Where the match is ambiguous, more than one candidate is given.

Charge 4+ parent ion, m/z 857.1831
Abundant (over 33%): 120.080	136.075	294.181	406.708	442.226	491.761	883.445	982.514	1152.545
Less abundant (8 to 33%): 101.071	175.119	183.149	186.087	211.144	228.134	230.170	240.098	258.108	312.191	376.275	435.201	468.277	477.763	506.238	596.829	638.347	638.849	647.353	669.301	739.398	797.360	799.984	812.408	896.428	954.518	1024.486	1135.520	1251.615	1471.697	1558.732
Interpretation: (tmt)-THTQDAVPLTLGQEFSGYVQQVQYAMER (99%)
Modifications: a TMT 6/10/11-plex tag on the N-terminus | Molecular formula: C148[13C]4H234N39[15N]O48S | Calculated monoisotopic mass: 3424.6924 Da | Mass error: +3.2 ppm | Intensity explained: 96% | From protein: Fumarate hydratase, mitochondrial (Fh, P14408)
Peaks accounted for: 101.071 -> immonium Q; 120.080 -> immonium F; 136.075 -> immonium Y; 175.119 -> y1; 183.149 -> int PL-CO; 186.087 -> int GQ; 211.144 -> int PL; 228.134 -> int VQ; 230.170 -> whole tag; 240.098 -> int QE-H2O; 258.108 -> int QE; 294.181 -> int PLT-H2O; 312.191 -> int PLT; 406.708 -> b5++; 435.201 -> y3; 442.226 -> b6++; 468.277 -> b2; 491.761 -> b7++; 506.238 -> y4; 596.829 -> b9++; 638.347 -> b10-H2O++; 638.849 -> b10-H2O++ isotope; 647.353 -> b10++; 669.301 -> y5; 797.360 -> y6; 812.408 -> b5; 883.445 -> b6; 896.428 -> y7; 954.518 -> a7; 982.514 -> b7; 1024.486 -> y8; 1135.520 -> y9-NH3; 1152.545 -> y9; 1251.615 -> y10; 1471.697 -> y12; 1558.732 -> y13

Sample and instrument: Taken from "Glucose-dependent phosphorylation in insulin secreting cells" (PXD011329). The sample was prepared from Rattus norvegicus. Recorded for this sample: strain: INS-1E; material: cell lysate; medium: Krebs-Ringer bicarbonate HEPES buffer; extract: TiO2 phosphopeptide-enriched; multiplexed conditions: high glucose 16.7 mM and low glucose 2.5 mM at 5, 30 and 60 min. Proteins were subjected to digestion with trypsin. For these measurements the instrument was LTQ Orbitrap Elite.